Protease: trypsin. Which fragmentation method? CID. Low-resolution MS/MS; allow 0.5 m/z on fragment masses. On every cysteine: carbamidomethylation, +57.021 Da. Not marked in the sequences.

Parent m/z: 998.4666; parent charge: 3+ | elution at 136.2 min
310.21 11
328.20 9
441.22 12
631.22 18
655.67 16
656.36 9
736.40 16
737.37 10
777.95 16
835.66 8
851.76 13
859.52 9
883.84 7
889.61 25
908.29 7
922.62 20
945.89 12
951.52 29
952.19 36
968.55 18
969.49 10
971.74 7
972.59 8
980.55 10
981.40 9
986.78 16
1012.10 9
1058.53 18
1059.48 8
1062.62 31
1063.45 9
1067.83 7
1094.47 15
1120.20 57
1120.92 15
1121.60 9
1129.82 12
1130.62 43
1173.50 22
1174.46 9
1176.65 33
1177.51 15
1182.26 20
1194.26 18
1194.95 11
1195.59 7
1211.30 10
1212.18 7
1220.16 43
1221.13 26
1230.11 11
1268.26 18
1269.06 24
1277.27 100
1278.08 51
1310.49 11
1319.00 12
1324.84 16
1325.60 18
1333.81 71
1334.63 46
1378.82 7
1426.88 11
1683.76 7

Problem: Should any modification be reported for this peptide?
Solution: Yes, list acetylation on the N-terminus.

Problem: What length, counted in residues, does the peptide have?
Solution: It contains 26 residues.

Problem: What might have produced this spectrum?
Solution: (ac)-VSVINSIDTSHEDMIHDAQLDYYGTK
Match probability: 99%

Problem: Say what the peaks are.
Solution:
310.21  b3-H2O
328.20  b3
441.22  b4
631.22  y5
777.95  y13 2+
835.66  y14 2+
851.76  y22 3+
859.52  y7
889.61  y23 3+
922.62  y24 3+
951.52  y25 3+
968.55  y16 2+ or b17 2+
1012.10  y17 2+
1058.53  y9 or b10
1062.62  y18 2+
1067.83  b19 2+
1120.20  y19 2+
1173.50  y10
1174.46  y10 M+1
1176.65  y20 2+
1182.26  b21 2+
1195.59  b11
1220.16  y21 2+
1268.26  y22-H2O 2+
1277.27  y22 2+
1310.49  y11
1333.81  y23 2+
1426.88  y25 2+
1683.76  b15

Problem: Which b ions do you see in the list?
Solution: b3, b4, b11, b15, b19 and b21.

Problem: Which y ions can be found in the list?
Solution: y5, y7, y10, y11, y13, y14, y17, y18, y19, y20, y21, y22, y23, y24 and y25.